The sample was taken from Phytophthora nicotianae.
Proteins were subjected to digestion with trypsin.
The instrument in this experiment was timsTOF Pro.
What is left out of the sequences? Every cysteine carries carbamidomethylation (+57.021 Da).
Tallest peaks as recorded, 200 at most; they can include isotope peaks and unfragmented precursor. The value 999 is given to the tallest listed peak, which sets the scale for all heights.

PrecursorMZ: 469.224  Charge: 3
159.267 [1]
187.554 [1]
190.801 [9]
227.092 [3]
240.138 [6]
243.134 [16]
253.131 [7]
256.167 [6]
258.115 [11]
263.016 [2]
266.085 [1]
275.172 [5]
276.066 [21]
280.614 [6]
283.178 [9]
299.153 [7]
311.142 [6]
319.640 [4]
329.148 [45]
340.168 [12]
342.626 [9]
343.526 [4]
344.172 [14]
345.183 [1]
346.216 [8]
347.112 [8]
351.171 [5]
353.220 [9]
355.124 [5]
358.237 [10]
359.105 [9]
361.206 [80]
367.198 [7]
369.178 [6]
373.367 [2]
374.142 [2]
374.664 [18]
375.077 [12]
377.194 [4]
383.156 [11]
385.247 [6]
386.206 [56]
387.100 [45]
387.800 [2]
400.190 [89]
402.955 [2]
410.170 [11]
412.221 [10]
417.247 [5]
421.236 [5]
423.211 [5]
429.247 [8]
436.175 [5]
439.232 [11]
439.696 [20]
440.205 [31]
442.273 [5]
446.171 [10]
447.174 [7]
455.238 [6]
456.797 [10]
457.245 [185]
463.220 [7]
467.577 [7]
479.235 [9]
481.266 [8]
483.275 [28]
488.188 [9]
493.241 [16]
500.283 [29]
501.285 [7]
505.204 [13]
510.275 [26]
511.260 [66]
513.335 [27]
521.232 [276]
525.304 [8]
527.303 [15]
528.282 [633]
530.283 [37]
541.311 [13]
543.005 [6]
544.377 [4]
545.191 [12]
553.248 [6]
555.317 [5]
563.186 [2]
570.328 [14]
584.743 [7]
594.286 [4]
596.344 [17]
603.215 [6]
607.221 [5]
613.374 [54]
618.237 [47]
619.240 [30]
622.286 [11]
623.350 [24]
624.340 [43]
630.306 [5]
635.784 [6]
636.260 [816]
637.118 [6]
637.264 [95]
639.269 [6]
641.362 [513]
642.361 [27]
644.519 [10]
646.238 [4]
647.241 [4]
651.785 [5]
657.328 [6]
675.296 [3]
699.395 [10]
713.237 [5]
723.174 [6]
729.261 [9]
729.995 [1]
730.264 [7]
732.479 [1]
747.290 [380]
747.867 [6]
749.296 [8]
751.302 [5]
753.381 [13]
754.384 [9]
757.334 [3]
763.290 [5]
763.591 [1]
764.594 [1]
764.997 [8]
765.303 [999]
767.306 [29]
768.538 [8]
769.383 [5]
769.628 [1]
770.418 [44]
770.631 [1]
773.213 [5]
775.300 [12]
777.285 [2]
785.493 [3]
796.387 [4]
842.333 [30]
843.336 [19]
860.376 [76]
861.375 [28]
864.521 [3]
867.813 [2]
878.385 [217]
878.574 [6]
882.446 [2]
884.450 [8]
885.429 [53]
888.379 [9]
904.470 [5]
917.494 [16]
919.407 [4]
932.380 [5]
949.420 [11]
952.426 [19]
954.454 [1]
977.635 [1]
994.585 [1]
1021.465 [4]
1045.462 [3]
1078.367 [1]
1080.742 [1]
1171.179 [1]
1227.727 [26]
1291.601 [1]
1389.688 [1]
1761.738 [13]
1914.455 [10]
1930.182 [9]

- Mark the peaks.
  361.21 is y2 +WR, 521.23 is y3 +C, 636.26 is y4 +D, 765.30 is y5 +E, 383.16 is y5²⁺, 878.39 is y6 +L, 439.70 is y6²⁺, 949.42 is y7 +A, 386.21 is b3 +KEQ, 457.25 is b4 +A, 528.28 is b5 +A, 641.36 is b6 +L, 770.42 is b7 +E, 885.43 is b8 +D, 1045.46 is b9 +C, 344.17 is y2-NH3, 618.24 is y4-H2O, 747.29 is y5-H2O, 860.38 is y6-H2O, 932.38 is y7-NH3, 240.14 is b2-H2O, 369.18 is b3-NH3, 439.23 is b4-H2O, 510.28 is b5-H2O, 511.26 is b5-NH3, 623.35 is b6-H2O, 624.34 is b6-NH3, 753.38 is b7-NH3, 377.19 is b7-NH3²⁺, 429.25 is a4, 500.28 is a5, 613.37 is a6, 463.22 is precursor-H2O³⁺, 243.13 is internal LE, 256.17 is internal AAL, 276.07 is internal DC, 329.15 is internal EQA, 501.29 is a5+i, 619.24 is y4-H2O+i, 637.26 is y4+i, 642.36 is b6+i, 754.38 is b7-NH3+i, 861.38 is y6-H2O+i

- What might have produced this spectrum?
  KEQAALEDCWR (99%)

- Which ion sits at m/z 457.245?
  mz=457.245; ion=b4; description=the first 4 residues (KEQA), charge 1+

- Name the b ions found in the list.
  b3, b4, b5, b6, b7, b8 and b9.

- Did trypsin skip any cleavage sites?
  1 in total, after K1.

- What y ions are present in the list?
  y2, y3, y4, y5, y6 and y7.